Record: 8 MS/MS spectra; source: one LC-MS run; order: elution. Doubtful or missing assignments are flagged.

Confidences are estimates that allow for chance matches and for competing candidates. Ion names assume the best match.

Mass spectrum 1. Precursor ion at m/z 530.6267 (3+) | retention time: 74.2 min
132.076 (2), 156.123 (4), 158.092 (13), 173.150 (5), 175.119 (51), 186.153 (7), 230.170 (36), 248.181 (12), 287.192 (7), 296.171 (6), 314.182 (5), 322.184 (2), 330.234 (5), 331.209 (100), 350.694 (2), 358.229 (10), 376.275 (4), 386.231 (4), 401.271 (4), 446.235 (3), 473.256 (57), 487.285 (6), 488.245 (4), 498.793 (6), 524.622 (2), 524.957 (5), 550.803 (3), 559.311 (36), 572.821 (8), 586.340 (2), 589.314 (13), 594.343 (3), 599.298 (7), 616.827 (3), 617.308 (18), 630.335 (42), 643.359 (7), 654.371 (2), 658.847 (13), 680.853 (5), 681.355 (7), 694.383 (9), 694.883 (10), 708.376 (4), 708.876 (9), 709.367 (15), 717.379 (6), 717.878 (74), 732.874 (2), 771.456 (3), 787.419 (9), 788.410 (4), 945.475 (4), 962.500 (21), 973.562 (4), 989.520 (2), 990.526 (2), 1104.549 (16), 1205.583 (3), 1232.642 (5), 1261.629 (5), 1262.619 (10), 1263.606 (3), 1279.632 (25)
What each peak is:
y1 175.119
y3 331.209
y4 446.235
y7 973.562
y7^2 487.285
y9^2 559.311
y10 1232.642
y10^2 616.827
b1 287.192
b2 358.229
b3 473.256
b5 617.308
b8^2 572.821
b9^2 630.335
b10^2 658.847
b11^2 708.376
y1-NH3 158.092
y3-NH3 314.182
y9-NH3^2 550.803
b5-H2O 599.298
a2 330.234
a5 589.314
prec-H2O^3 524.622
internal P(ox)GK(tmt)D 643.359
whole tag 230.170
What it could be:
1. (tmt)-GADGSP(ox)GK(tmt)DGVR [0.75]

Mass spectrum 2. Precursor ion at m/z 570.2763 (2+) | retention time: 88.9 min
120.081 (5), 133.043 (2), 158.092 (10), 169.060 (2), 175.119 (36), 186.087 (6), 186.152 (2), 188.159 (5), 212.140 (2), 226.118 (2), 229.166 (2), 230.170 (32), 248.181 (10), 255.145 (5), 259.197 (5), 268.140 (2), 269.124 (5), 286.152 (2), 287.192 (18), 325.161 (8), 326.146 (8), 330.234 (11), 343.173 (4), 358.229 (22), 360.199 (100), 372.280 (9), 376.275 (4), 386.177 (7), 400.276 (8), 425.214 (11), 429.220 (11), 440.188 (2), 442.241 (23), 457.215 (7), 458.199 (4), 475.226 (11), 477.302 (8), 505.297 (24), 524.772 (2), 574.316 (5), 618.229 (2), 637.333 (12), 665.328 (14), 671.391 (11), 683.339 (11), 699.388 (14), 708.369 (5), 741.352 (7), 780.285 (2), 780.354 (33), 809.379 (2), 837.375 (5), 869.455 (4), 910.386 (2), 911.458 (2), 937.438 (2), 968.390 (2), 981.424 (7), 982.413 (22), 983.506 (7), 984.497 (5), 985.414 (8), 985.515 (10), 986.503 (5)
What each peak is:
y1 175.119
y3 360.199
y4 475.226
b1 287.192
b2 358.229
b3 505.297
b4 665.328
b5 780.354
b6 837.375
y1-NH3 158.092
y2-NH3 286.152
y3-NH3 343.173
y4-H2O 457.215
y4-NH3 458.199
y5-NH3 618.229
a1 259.197
a2 330.234
a3 477.302
a4 637.333
a6 809.379
internal GQ 186.087
immonium F 120.081
immonium C(cam) 133.043
whole tag 230.170
What it could be:
1. (tmt)-GAFC(cam)N(deam)GQR [0.99]
PTMs: a TMT 6/10/11-plex tag on the N-terminus, carbamidomethylation on C4 and deamidation on N5 | Chemical formula: C44[13C]4H75N14[15N]O15S | Share of listed intensity explained: 59% | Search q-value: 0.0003 | From protein: Inositol monophosphatase 2 (IMPA2, O14732) | Residues the ladder does not order: none

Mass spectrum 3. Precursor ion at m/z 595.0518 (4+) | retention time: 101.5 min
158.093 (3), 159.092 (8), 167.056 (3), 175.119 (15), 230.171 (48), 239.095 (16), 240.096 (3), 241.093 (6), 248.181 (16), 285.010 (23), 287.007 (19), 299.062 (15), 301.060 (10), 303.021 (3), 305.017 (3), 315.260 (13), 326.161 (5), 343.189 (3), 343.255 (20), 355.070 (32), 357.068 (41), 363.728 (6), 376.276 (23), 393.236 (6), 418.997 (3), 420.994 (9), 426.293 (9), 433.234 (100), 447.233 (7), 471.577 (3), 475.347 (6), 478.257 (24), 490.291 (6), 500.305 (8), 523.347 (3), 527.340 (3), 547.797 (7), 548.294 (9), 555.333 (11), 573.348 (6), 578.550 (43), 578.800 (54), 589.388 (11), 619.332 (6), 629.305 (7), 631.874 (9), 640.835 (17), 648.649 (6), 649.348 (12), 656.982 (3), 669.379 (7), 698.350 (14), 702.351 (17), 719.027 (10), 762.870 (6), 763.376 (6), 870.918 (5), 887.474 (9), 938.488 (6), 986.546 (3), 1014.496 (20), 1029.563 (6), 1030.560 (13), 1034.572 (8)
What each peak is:
y1 175.119
y4 447.233
y7 702.351
y9^2 478.257
y11^2 649.348
y11^3 433.234
y12^3 471.577
y16^3 629.305
b1 343.255
b2 490.291
b3 619.332
y1-NH3 158.093
y9-NH3 938.488
y10-NH3^2 547.797
y11-NH3^2 640.835
y12-NH3^2 698.350
y13-NH3^2 762.870
b2-CH4SO 426.293
b3-CH4SO 555.333
b4-CH4SO 669.379
b7-CH4SO 1014.496
a1 315.260
prec-CH4SO^4 578.550
immonium W 159.092
whole tag 230.171
y10-NH3^2 iso1 548.294
prec-CH4SO^4 iso1 578.800
y13-NH3^2 iso1 763.376
What it could be:
1. (tmt)-LM(ox)ENTEDWRPRPGTGQSR via the M+2 peak [0.99]
PTMs: a TMT 6/10/11-plex tag on the N-terminus and oxidation on M2 | Chemical formula: C96[13C]4H160N31[15N]O33S | Share of listed intensity explained: 58% | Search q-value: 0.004 | From protein: PDZ and LIM domain protein 7 (PDLIM7, Q9NR12) | Residues the ladder does not order: N4-E6, W8-R9, P10-R11, P12-T14, G15-S17

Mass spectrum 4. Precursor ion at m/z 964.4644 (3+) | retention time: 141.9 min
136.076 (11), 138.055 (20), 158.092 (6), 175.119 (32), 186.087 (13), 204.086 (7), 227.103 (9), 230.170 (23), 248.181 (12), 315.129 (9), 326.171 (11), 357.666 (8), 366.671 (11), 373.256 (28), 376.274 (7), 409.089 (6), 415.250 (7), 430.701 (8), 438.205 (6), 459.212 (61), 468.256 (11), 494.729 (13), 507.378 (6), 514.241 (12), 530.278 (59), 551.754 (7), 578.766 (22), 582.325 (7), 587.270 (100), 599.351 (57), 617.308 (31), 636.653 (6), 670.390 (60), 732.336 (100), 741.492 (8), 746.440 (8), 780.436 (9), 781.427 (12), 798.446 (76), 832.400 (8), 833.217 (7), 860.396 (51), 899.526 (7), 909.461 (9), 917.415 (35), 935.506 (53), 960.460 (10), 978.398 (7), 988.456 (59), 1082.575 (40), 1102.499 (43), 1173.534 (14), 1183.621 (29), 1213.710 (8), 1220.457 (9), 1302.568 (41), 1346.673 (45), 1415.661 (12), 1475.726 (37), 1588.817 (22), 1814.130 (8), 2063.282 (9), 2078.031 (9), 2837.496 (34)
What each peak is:
y1 175.119
y3 373.256
y5 599.351
y6 670.390
y7 798.446
y8 935.506
y8^2 468.256
y9 1082.575
y10 1183.621
y11 1346.673
y12 1475.726
y13 1588.817
b2 415.250
b3 530.278
b4 617.308
b5 732.336
b6 860.396
b7 917.415
b8 988.456
b9 1102.499
b10 1173.534
b11 1302.568
b12 1415.661
y1-NH3 158.092
y5-NH3 582.325
y7-H2O 780.436
y7-NH3 781.427
a6 832.400
a8 960.460
internal QG 186.087
internal PE 227.103
internal NAE 315.129
internal PEV 326.171
internal TFHQ 514.241
immonium Y 136.076
whole tag 230.170
What it could be:
1. (tmt)-ANDSDQGANAEIEYTFHQAPEVVR via the M+1 peak [0.99]
PTMs: a TMT 6/10/11-plex tag on the N-terminus | Chemical formula: C121[13C]4H189N34[15N]O44 | Share of listed intensity explained: 72% | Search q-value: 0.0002 | From protein: Protocadherin-1 (PCDH1, Q08174) | Residues the ladder does not order: A1-N2, P20-E21

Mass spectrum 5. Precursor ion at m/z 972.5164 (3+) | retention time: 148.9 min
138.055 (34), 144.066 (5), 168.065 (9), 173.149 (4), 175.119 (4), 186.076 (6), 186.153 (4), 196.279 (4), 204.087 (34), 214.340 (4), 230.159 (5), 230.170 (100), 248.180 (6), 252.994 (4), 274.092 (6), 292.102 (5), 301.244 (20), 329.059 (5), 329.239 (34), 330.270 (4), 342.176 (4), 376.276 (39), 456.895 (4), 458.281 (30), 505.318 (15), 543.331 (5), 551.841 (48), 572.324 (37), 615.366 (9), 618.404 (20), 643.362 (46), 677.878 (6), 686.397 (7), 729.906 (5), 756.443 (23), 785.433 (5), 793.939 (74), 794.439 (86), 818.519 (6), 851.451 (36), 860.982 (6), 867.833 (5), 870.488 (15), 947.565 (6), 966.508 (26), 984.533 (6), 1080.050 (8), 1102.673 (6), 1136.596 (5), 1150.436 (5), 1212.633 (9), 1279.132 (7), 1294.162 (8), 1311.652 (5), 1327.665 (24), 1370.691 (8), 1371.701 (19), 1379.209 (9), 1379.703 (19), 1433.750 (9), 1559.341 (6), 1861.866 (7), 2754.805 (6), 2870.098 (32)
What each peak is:
y1 376.276
y2 505.318
y3 618.404
y5 818.519
y7 1102.673
y7^2 551.841
y10^2 686.397
y11^2 729.906
y13^2 793.939
y14^2 851.451
b1 329.239
b2 458.281
b3 572.324
b4 643.362
b5 756.443
b6 870.488
b7 984.533
b9 1212.633
b10 1327.665
y7-NH3^2 543.331
y10-NH3^2 677.878
a1 301.244
a4 615.366
internal LNN 342.176
whole tag 230.170
y13^2 iso1 794.439
What it could be:
1. (tmt)-VENALNNLDDGASPGDRQSLLEK(tmt) via the M+2 peak [0.99]
PTMs: a TMT 6/10/11-plex tag on the N-terminus and a TMT 6/10/11-plex tag on K23 | Chemical formula: C117[13C]8H207N33[15N]2O44 | Share of listed intensity explained: 67% | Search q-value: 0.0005 | From protein: Protein Shroom2 (SHROOM2, Q13796) | Residues the ladder does not order: L8-D9, G11-A12, P14-D16, R17-Q18, S19-L20

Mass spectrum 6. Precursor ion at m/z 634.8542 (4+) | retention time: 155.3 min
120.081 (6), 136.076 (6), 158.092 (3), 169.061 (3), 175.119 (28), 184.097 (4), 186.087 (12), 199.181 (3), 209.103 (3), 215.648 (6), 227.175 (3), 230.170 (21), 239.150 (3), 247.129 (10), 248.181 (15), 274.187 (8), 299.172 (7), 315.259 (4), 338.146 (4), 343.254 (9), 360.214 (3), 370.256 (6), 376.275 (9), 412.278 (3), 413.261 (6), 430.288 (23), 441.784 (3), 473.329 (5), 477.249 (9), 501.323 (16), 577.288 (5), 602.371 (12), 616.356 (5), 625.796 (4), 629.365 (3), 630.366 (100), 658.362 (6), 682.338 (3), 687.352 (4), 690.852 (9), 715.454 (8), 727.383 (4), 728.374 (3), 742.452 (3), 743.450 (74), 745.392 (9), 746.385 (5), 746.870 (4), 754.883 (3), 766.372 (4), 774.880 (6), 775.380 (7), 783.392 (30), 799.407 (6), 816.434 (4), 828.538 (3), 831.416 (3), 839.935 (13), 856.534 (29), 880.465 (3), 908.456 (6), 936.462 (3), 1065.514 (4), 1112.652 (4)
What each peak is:
y1 175.119
y3^2 215.648
y5 616.356
y6 745.392
y7 816.434
y8^2 477.249
y10^2 577.288
y12^2 690.852
y13^2 754.883
y14^2 783.392
y15^2 839.935
b1 343.254
b2 430.288
b3 501.323
b4 630.366
b5 743.450
b6 856.534
y1-NH3 158.092
y3-NH3 413.261
y6-H2O 727.383
y6-NH3 728.374
y7-NH3 799.407
y8-NH3 936.462
y9-NH3 1065.514
y11-NH3^2 625.796
y12-NH3^2 682.338
y14-NH3^2 774.880
y15-NH3^2 831.416
b2-H2O 412.278
a1 315.259
a3 473.329
a4 602.371
a5 715.454
a6 828.538
internal GQ 186.087
internal LL-CO 199.181
internal HA 209.103
internal LL 227.175
internal LGQ 299.172
internal AEH 338.146
whole tag 230.170
y14-NH3^2 iso1 775.380
What it could be:
1. (tmt)-LSAELLLGQLNAEHAEADVRR via the M+2 peak [0.99]
PTMs: a TMT 6/10/11-plex tag on the N-terminus | Chemical formula: C106[13C]4H185N32[15N]O35 | Share of listed intensity explained: 81% | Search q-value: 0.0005 | From protein: TGF-beta-activated kinase 1 and MAP3K7-binding protein 1 (TAB1, Q15750) | Residues the ladder does not order: L10-N11, A12-E13, A17-D18, V19-R20

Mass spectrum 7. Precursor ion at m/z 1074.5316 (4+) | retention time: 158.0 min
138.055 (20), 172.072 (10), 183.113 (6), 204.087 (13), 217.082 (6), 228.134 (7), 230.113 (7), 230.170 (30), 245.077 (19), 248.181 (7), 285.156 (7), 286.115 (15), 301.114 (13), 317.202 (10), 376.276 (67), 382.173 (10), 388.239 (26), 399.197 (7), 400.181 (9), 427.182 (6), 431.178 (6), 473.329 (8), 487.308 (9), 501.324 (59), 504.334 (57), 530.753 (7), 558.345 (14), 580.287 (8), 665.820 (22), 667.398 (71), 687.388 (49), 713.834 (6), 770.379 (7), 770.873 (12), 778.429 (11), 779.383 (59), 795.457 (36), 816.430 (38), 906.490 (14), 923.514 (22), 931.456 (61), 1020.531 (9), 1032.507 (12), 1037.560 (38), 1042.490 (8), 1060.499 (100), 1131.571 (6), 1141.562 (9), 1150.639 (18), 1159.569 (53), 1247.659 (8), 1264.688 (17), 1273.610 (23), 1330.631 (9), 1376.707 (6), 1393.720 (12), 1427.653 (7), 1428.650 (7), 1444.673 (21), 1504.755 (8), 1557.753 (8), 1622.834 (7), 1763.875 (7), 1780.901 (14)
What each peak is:
y1 376.276
y2 504.334
y3 667.398
y4 795.457
y5 923.514
y6 1037.560
y7 1150.639
y8 1264.688
y9 1393.720
y11 1622.834
y13 1780.901
b1 317.202
b2 388.239
b3 501.324
b4 558.345
b5 687.388
b6 816.430
b7 931.456
b8 1060.499
b9 1159.569
b10 1273.610
b11 1330.631
b12 1444.673
b13 1557.753
y2-NH3 487.308
y4-NH3 778.429
y5-NH3 906.490
y6-NH3 1020.531
y8-NH3 1247.659
y9-NH3 1376.707
y10-NH3 1504.755
y13-NH3 1763.875
y18-NH3^2 1131.571
b8-H2O 1042.490
b9-H2O 1141.562
b12-NH3 1427.653
a3 473.329
a8 1032.507
internal NG 172.072
internal TD 217.082
internal NL 228.134
internal TQ 230.113
internal ED 245.077
internal GNL 285.156
internal NGN 286.115
internal DGQ 301.114
internal NGNL 399.197
internal EVNG 400.181
internal TDVD 431.178
whole tag 230.170
b12-NH3 iso1 1428.650
What it could be:
1. (tmt)-SAIGEEDEVNGNLLETDVDGQVGTTQENLNQQYQK(tmt) via the M+1 peak [0.98]
PTMs: a TMT 6/10/11-plex tag on the N-terminus and a TMT 6/10/11-plex tag on K35 | Chemical formula: C174[13C]8H291N47[15N]2O70 | Share of listed intensity explained: 86% | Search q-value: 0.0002 | From protein: Dystonin (DST, Q03001) | Residues the ladder does not order: L14-V22, G23-T24, T25-Q26

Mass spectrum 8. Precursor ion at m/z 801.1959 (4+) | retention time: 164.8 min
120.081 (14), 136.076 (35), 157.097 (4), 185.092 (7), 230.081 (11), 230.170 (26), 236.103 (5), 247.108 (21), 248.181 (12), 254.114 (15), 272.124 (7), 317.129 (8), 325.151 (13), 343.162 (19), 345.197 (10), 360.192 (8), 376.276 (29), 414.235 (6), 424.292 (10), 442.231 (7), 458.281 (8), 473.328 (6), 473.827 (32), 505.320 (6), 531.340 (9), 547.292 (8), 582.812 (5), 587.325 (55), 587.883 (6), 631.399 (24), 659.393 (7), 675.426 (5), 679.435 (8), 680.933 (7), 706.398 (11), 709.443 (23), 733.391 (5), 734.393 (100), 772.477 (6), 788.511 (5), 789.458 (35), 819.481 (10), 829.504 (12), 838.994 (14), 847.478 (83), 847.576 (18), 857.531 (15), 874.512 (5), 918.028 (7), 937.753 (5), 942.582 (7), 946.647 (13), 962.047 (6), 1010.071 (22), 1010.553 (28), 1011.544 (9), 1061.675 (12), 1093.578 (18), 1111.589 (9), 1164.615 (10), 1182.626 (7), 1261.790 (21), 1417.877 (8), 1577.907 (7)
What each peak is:
y1 376.276
y4 847.576
y4^2 424.292
y5 946.647
y5^2 473.827
y6 1061.675
y6^2 531.340
y7^2 587.883
y8 1261.790
y8^2 631.399
y9^2 680.933
y10 1417.877
y10^2 709.443
y11 1577.907
y11^2 789.458
y12^2 838.994
y13^2 874.512
y14^2 918.028
y16^2 1010.071
b1 345.197
b2 458.281
b3 587.325
b4 734.393
b5 847.478
b7 1111.589
b8 1182.626
b7-H2O 1093.578
b8-H2O 1164.615
a4 706.398
a5 819.481
internal GV 157.097
internal PS 185.092
internal PSS-H2O 254.114
internal PSS 272.124
internal VC(cam)G 317.129
internal APSS 343.162
internal PSSAV 442.231
immonium F 120.081
immonium Y 136.076
whole tag 230.170
What it could be:
1. (tmt)-DIEFIYTAPSSAVC(cam)GVSLDVGGK(tmt)K(tmt) via the M+1 peak [0.99]
PTMs: a TMT 6/10/11-plex tag on the N-terminus, carbamidomethylation on C14, a TMT 6/10/11-plex tag on K23 and a TMT 6/10/11-plex tag on K24 | Chemical formula: C135[13C]12H237N30[15N]3O43S | Share of listed intensity explained: 78% | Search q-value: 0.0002 | From protein: Metalloproteinase inhibitor 2 (TIMP2, P16035) | Residues the ladder does not order: Y6-T7, P9-S10, G21-K23

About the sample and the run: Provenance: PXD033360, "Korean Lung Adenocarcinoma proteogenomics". Sample species: Homo sapiens. Digestion was done with trypsin. These are HCD spectra acquired on Q Exactive.